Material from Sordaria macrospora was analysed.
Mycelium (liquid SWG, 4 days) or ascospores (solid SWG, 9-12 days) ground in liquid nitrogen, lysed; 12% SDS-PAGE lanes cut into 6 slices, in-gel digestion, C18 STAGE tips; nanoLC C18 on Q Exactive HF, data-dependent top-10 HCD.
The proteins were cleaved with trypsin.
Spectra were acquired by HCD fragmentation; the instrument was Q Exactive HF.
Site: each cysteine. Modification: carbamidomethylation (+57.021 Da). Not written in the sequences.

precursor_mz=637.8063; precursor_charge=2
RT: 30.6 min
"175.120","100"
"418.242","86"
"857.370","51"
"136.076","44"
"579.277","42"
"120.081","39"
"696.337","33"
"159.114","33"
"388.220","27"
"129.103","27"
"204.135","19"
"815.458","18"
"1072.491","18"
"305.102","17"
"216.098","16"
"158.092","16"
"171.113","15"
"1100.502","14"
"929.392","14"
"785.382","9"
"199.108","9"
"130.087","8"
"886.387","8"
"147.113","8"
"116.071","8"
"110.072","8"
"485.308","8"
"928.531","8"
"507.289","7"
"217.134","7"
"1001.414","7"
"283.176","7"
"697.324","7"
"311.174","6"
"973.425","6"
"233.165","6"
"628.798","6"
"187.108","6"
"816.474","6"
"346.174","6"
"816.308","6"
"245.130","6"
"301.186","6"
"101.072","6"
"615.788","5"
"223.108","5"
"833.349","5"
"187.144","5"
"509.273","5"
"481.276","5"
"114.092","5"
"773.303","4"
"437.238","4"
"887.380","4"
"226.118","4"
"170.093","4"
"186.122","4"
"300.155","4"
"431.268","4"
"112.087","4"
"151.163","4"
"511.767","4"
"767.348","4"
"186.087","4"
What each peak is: y1 = 175.120, y4 = 418.242, y6 = 696.337, y7 = 833.349, b3 = 216.098, b6 = 579.277, b8 = 857.370, b10 = 1001.414, b11 = 1100.502, y1-NH3 = 158.092, y7-NH3 = 816.308, y8-NH3 = 929.392, b4-H2O = 311.174, a10 = 973.425, a11 = 1072.491, parent-H2O 2+ = 628.798, internal-SV-CO = 159.114, internal-SV = 187.108, R-NH3 immonium = 112.087, Y immonium = 136.076
Peptide call: GGTIIDYDGSVR with a sodium ion in place of a proton (+21.982 Da) (unlocalised)
Conf.: highly likely, 90%
Species: Sordaria macrospora
Neutral mass: 1273.598 Da